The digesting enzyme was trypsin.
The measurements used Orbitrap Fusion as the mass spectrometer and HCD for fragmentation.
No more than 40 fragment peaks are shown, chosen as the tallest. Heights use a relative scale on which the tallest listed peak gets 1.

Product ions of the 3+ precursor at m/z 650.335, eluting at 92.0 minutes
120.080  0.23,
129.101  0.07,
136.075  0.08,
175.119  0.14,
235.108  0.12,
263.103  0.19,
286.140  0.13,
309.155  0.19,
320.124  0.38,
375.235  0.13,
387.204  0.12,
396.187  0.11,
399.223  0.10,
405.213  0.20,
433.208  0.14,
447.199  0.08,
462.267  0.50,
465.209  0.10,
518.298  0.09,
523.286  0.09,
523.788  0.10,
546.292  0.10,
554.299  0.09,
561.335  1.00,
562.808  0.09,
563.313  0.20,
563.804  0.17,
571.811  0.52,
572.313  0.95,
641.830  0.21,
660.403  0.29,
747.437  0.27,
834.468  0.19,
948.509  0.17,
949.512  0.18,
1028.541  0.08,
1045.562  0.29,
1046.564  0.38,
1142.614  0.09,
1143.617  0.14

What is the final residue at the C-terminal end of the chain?
Arginine, written R.

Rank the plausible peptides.
* FDGLLSSSPPNSSVVSSLR (almost certain)

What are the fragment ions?
y5 = 561.335 | y11^2 = 571.811 | y4 = 462.267 | b3 = 320.124 | y6 = 660.403 | y10 = 1045.562 | y7 = 747.437 | immonium F = 120.080 | a4 = 405.213 | b2 = 263.103 | internal PPN = 309.155 | y8 = 834.468 | y9 13C = 949.512 | y9 = 948.509 | y1 = 175.119 | b4 = 433.208 | internal DGL = 286.140 | y3 = 375.235 | a2 = 235.108 | internal SPPN = 396.187 | internal DGLL = 399.223 | b5 = 546.292 | y10^2 13C = 523.788 | y11-H2O^2 = 562.808 | y10^2 = 523.286 | a5 = 518.298 | y11 = 1142.614 | y10-NH3 = 1028.541

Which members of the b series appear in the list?
b2, b3, b4 and b5.

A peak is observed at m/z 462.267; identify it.
The peak at m/z 462.267 is y4: the last 4 residues (SSLR), charge 1+.

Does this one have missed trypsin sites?
It has none.